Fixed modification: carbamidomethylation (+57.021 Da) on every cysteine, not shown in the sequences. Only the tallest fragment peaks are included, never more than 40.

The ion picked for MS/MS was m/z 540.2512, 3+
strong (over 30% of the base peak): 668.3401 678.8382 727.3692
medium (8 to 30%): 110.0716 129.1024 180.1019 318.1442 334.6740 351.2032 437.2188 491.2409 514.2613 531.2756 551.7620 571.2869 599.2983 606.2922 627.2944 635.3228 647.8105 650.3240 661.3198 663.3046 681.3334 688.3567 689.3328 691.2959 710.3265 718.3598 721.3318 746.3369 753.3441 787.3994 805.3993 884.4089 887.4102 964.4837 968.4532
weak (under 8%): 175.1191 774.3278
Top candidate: IM[Oxidation]M[Oxidation]DKYHPGYFGK
Estimated confidence: 0.99
Also possible: none
Formula: C74H107N17O20S2
Calculated monoisotopic mass: 1617.7320 Da
Matched intensity: 35%
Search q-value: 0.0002
Precursor neutral mass: 1617.732 Da
Fragment annotation: 668.3401 y6 | 571.2869 y5 | 805.3993 y7 | 129.1024 y1-H2O | 334.6740 y6(2+) | 968.4532 y8 | 887.4102 b7-CH4SO | 351.2032 y3 | 318.1442 internal-PGY | 606.2922 y10(2+) | 514.2613 y4 | 110.0716 imm. H

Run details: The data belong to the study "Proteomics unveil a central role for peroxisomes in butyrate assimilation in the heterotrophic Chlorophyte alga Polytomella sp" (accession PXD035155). Sample organism: Polytomella sp. SAG 198.80. The enzyme used for digestion was trypsin. Which instrument? Q Exactive HF.